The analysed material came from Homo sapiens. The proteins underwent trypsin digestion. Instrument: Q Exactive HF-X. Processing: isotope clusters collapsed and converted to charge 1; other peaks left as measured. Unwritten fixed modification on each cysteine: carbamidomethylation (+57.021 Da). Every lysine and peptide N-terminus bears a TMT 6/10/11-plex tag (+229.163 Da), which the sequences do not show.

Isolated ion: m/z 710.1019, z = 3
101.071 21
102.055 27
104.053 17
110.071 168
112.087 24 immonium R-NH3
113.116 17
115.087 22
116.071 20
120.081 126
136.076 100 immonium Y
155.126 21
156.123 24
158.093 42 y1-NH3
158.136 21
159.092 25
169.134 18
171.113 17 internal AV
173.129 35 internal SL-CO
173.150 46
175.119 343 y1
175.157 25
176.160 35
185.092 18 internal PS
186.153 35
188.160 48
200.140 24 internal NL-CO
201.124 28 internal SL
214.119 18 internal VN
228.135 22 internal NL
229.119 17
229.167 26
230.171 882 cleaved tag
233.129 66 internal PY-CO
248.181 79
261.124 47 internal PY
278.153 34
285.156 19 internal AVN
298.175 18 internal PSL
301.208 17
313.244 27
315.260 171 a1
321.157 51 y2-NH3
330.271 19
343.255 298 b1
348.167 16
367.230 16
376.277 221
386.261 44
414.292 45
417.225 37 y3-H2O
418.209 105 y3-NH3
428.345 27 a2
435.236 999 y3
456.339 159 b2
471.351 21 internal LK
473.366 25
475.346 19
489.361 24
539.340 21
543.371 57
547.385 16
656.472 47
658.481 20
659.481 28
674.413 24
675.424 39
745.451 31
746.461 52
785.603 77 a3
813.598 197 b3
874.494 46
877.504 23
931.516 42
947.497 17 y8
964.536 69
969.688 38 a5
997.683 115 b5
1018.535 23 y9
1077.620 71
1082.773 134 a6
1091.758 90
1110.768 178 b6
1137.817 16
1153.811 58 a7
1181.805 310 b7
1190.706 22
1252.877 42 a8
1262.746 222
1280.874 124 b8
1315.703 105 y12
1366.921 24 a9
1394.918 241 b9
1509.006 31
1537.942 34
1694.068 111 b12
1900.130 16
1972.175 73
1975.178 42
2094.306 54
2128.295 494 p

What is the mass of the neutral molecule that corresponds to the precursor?
The calculation (m/z − 1.00728) × 3 returns 2127.284 Da.

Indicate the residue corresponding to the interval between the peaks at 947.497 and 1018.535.
Peak-to-peak difference 71.038; matches alanine (A), residue mass 71.037.

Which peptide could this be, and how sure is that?
LLKPSLAVNLADPYR
Match confidence: very high
Other possibilities: none close

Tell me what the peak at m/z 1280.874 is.
The signal at m/z 1280.874 corresponds to b8, namely the first 8 residues (LLKPSLAV), charge 1+.

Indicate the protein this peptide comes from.
Transcription factor JunB (JUNB, P17275), residues 34 to 48.

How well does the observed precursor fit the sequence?
Error in ppm: +0.8 (calculated m/z 710.1013).

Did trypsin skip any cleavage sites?
No.